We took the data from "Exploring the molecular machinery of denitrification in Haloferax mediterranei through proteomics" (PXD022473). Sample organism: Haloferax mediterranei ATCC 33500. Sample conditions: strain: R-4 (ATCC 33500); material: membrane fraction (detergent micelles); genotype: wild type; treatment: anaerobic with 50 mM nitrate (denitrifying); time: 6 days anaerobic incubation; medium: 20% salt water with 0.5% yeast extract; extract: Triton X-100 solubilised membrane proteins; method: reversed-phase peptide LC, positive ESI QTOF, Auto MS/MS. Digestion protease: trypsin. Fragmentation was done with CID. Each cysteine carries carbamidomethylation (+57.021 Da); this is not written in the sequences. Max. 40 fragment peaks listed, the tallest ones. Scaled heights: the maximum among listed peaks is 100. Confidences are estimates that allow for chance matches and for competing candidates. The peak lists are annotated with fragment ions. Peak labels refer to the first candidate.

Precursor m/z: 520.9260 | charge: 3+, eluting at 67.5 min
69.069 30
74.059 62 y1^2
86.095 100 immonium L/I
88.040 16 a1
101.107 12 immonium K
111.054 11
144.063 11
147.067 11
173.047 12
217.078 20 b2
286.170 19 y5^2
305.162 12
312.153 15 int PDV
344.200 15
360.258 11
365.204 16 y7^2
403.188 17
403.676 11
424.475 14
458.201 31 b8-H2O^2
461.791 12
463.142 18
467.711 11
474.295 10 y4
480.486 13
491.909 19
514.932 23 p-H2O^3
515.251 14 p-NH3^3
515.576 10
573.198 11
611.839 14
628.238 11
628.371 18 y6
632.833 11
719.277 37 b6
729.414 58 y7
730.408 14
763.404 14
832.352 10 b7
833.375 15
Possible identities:
1) DTSHMFITGPDVIK	strong
Mods: none
Chemical formula: C69H109N17O22S
Monoisotopic mass: 1559.7654 Da
Intensity explained: 59%
Cleavages seen: 7 of 13
Residues the ladder does not order: D1-T2, S3-F6, D11-I13